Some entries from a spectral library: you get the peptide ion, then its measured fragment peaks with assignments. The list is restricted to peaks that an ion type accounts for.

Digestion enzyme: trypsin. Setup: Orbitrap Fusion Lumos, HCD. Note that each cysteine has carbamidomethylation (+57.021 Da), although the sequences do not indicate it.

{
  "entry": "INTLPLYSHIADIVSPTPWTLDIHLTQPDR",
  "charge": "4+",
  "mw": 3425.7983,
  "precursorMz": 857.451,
  "productMz": [159.091,175.118,228.133,300.154,311.170,329.180,387.197,424.254,598.295,613.298,616.302,711.379,729.386,796.411,866.443,895.462,895.962,938.976,979.526,1094.548,1207.636,1308.683,1494.763,1591.818],
  "I": [21,20,46,17,55,63,27,20,19,18,30,26,36,100,47,27,35,29,32,40,31,37,17,49],
  "assignment": ["imm. W","y1","b2","int. IAD","b3-18","b3","y3","b4-18","y5-18","int. PWTLD","y5","y6-18","y6","y13^2+","y7","y15^2+","y15^2+ isotope","y16^2+","y8","y9","y10","y11","y12","y13"]
}
Posterior probability: 0.99

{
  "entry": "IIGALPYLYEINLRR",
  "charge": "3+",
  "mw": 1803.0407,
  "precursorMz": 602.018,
  "productMz": [175.118,183.148,199.179,211.143,227.174,233.127,242.149,249.158,261.122,277.153,284.195,327.237,339.201,341.217,355.232,374.206,660.356,668.869,671.427,725.411,760.928,761.430,783.443,789.439,845.981,946.504,963.531,1059.589,1319.704,1336.728],
  "I": [5,7,28,4,6,4,6,22,4,9,3,2,6,34,3,5,5,36,2,8,4,5,2,100,20,5,3,3,5,5],
  "assignment": ["y1","int. LP-28","a2","int. LP","b2","int. PY-28","int. IGA","int. YL-28","int. PY","int. YL","b3","a4","int. GALP","int. INL","b4","int. LPY","y10-17^2+","y10^2+","y5","y11^2+","y12^2+","y12^2+ isotope","y6-17","y13^2+","y14^2+","y7-17","y7","y8-17","y10-17","y10"]
}
Posterior probability: 0.99

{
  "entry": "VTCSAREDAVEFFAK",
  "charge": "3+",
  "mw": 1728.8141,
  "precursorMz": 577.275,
  "productMz": [147.112,173.127,200.138,201.122,218.149,249.122,277.117,343.142,365.217,495.717,512.285,641.326,685.337,740.395,756.842,757.345,765.352,806.870,811.431,815.876,990.425],
  "I": [17,33,7,23,38,23,12,5,23,6,25,21,53,9,5,6,100,10,9,91,19],
  "assignment": ["y1","a2","y2-18","b2","y2","int. EF-28","int. EF","b3-18","y3","b9^2+","y4","y5","y12^2+","y6","b13^2+","b13^2+ isotope","y13^2+","y14-18^2+","y7","y14^2+","b9"]
}
Posterior probability: 0.99

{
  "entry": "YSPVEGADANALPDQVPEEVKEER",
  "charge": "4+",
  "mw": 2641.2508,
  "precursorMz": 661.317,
  "productMz": [175.118,213.085,223.107,229.117,231.096,251.101,259.091,304.159,326.169,330.144,341.144,440.212,447.219,485.574,508.254,557.787,561.295,569.254,576.267,613.303,621.817,679.329,727.856,801.337,819.347,890.383,1004.424,1015.499,1058.435,1075.463,1114.572],
  "I": [5,7,5,4,5,4,6,6,5,3,35,14,3,14,14,4,5,7,3,4,3,7,47,3,5,3,4,100,4,12,6],
  "assignment": ["y1","int. PD","a2","int. VE","int. EE-28","b2","int. EE","y2","int. PVE","b3-18","int. PDQ","int. PDQV","b4","y12^3+","y8^2+","y9^2+","y4","int. PVEGAD","b5","y10-17^2+","y10^2+","y11^2+","y12^2+","b8-18","b8","b9","b10","y8","b11-17","b11","y9"]
}
Posterior probability: 0.99

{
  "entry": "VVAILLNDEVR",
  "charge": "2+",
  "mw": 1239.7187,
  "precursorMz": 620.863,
  "productMz": [157.133,171.112,171.148,175.118,185.128,199.143,199.179,227.175,270.180,274.186,284.196,298.212,355.269,359.119,383.264,397.280,403.229,411.295,429.736,458.187,468.353,472.202,496.348,518.255,615.271,632.298,728.355,745.381,841.439,858.464,954.524,971.548,1025.560,1042.584,1141.652],
  "I": [10,2,47,6,6,45,5,4,56,11,7,7,11,1,14,9,11,2,1,1,2,1,4,6,5,38,3,73,3,100,1,35,3,98,5],
  "assignment": ["int. AI-28","int. VA","a2","y1","int. AI","b2","int. IL-28","int. IL","b3","y2","int. VAI","int. AIL","a4","int. NDE","b4","int. VAIL","y3","int. AILL","y7^2+","int. NDEV","a5","int. LNDE","b5","y4","y5-17","y5","y6-17","y6","y7-17","y7","y8-17","y8","y9-17","y9","y10"]
}
Posterior probability: 0.99